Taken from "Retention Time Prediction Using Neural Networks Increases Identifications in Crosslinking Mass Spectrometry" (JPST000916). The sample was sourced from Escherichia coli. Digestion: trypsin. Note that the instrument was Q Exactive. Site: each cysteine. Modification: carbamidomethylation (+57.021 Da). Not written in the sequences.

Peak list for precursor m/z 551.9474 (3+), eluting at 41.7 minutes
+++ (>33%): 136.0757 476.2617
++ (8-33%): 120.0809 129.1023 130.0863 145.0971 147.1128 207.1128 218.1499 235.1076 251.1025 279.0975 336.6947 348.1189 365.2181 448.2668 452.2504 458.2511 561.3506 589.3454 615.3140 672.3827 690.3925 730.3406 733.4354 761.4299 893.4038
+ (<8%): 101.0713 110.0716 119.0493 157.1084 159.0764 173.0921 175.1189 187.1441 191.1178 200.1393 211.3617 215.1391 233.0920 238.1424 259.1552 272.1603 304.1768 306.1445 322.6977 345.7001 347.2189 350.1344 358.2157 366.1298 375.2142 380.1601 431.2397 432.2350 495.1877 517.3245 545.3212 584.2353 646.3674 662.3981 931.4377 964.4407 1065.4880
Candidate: RFATITAYDYSFAK (confident, 99%)
PTMs: none; Chemical formula: C78H112N18O22; Theoretical neutral mass: 1652.8199 Da; Mass error: +0.3 ppm; Bond coverage: 12 of 13; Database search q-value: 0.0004; Species: Escherichia coli; Precursor neutral mass: 1652.820 Da; Order not shown by the fragments: R1-F2
Identified fragments:
immonium Y	136.0757
b4	476.2617
y7	893.4038
y6	730.3406
b6-H2O	672.3827
a5	561.3506
b5	589.3454
immonium F	120.0809
y2	218.1499
AY-CO internal	207.1128
YS internal	251.1025
YD internal	279.0975
y5	615.3140
AT-CO internal	145.0971
b7	761.4299
a7	733.4354
y1-H2O	129.1023
b4-H2O	458.2511
y4	452.2504
b6	690.3925
y3	365.2181
AY internal	235.1076
y1	147.1128
y1-NH3	130.0863
b6-H2O++	336.6947
DYS-H2O internal	348.1189
a4	448.2668
AT internal	173.0921
y8	964.4407
b3	375.2142
DYS internal	366.1298
YS-H2O internal	233.0920
AYD internal	350.1344
b6++	345.7001
a6	662.3981
y9	1065.4880
y2-H2O	200.1393
TI internal	215.1391
b2	304.1768
TI-CO internal	187.1441
a3	347.2189
SFA internal	306.1445